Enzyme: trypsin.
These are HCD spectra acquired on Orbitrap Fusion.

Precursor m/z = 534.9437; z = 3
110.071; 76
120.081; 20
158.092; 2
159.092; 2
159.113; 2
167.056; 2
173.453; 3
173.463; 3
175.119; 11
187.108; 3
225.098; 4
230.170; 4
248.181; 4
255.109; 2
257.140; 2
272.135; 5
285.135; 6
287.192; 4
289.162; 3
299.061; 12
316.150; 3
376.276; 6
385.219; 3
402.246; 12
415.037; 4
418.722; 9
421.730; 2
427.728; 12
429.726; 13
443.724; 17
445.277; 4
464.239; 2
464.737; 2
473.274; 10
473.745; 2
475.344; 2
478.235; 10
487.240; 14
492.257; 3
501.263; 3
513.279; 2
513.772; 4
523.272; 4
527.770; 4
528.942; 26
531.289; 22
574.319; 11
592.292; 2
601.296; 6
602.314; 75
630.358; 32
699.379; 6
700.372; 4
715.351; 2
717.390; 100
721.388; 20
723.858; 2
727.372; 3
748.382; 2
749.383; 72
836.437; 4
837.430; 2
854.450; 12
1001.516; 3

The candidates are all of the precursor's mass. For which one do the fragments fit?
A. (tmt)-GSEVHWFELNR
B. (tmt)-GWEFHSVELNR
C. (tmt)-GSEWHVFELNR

Pick B, (tmt)-GWEFHSVELNR. Count the b and y ions that match: 6 for A, 17 for B and 6 for C.

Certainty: confident, 99%
Assigned peaks: y1 +R 175.12 | y2 +N 289.16 | y3 +L 402.25 | y4 +E 531.29 | y5 +V 630.36 | y6 +S 717.39 | y7 +H 854.45 | y7²⁺ 427.73 | y8 +F 1001.52 | y8²⁺ 501.26 | b1 +(tmt)-G 287.19 | b2 +W 473.27 | b3 +E 602.31 | b4 +F 749.38 | b5²⁺ +H 443.72 | b6²⁺ +S 487.24 | b8²⁺ +VE 601.30 | y1-NH3 158.09 | y2-NH3 272.14 | y3-NH3 385.22 | y4-H2O 513.28 | y4-H2O²⁺ 257.14 | y6-H2O 699.38 | y7-H2O 836.44 | y7-H2O²⁺ 418.72 | y8-H2O²⁺ 492.26 | b6-H2O²⁺ 478.24 | b7-H2O²⁺ 527.77 | b8-H2O²⁺ 592.29 | a2 445.28 | a3 574.32 | a4 721.39 | parent-H2O³⁺ 528.94 | internal-SV-CO 159.11 | internal-SV 187.11 | internal-HS 225.10 | internal-FH 285.14 | internal-SVE 316.15 | imm H 110.07 | imm F 120.08 | imm W 159.09 | whole tag 230.17